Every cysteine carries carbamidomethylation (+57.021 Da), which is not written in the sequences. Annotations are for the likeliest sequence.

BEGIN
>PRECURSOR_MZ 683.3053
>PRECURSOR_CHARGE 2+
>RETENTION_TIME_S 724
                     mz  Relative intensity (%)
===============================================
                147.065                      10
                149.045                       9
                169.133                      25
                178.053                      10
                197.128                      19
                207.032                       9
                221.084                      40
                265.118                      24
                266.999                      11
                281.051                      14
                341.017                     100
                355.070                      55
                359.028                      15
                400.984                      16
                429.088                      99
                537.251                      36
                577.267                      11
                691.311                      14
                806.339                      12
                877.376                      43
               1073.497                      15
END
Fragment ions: 265.118 = a2+; 537.251 = y11++; 577.267 = y6+; 691.311 = y7+; 806.339 = y8+; 877.376 = y9+; 1073.497 = y11+
Sequence: EYPVADNGSNSGR
Confidence in the match: highly likely, 90%
Competing matches: nothing close
Chemical formula: C55H84N18O23
Calculated mass: 1364.5957 Da
Explained intensity: 26%
Bond coverage: 5 of 12
Precursor neutral mass: 1364.596 Da

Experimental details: Conditions of this sample: material: biological traces on historical clothing; extract: SDS-PAGE single band, trypsin digest. Proteins were cut into peptides with trypsin. Measurements were performed with Orbitrap Astral as the instrument.